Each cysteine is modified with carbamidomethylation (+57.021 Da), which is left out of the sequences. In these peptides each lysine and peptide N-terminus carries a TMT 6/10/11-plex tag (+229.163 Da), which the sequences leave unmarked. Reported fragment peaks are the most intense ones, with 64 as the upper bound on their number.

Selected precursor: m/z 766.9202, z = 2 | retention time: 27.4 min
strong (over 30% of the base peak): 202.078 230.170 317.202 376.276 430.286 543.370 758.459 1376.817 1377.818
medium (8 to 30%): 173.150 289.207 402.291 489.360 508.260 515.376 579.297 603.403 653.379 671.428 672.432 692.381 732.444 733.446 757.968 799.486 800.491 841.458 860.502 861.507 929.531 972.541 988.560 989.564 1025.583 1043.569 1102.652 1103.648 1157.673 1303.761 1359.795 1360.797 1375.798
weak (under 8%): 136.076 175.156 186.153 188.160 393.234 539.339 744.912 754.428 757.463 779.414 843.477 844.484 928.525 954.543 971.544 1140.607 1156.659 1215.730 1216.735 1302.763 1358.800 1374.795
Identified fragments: 136.076 [imm Y] | 230.170 [cleaved tag] | 376.276 [y1] | 393.234 [b1] | 508.260 [b2] | 539.339 [y2] | 579.297 [b3] | 653.379 [y3] | 692.381 [b4] | 754.428 [y4] | 779.414 [b5] | 841.458 [y5] | 954.543 [y6] | 1025.583 [y7] | 1140.607 [y8]
First choice: YDALSTNYK
Probability: 99%
Chemical formula: C64[13C]8H111N13[15N]2O21
Theoretical neutral mass: 1531.8288 Da
Cleavages seen: 8 of 8
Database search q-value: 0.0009
Precursor neutral mass: 1531.826 Da
Termini: one end was not made by the enzyme

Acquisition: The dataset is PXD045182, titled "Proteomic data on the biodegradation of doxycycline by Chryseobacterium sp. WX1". organism=Chryseobacterium sp. P567. Sample conditions: strain: WX1; material: cells; time: 24 h; medium: doxycycline degradation medium. The proteins had been digested by trypsin. Spectra were acquired by HCD fragmentation; the instrument was Orbitrap Exploris 480.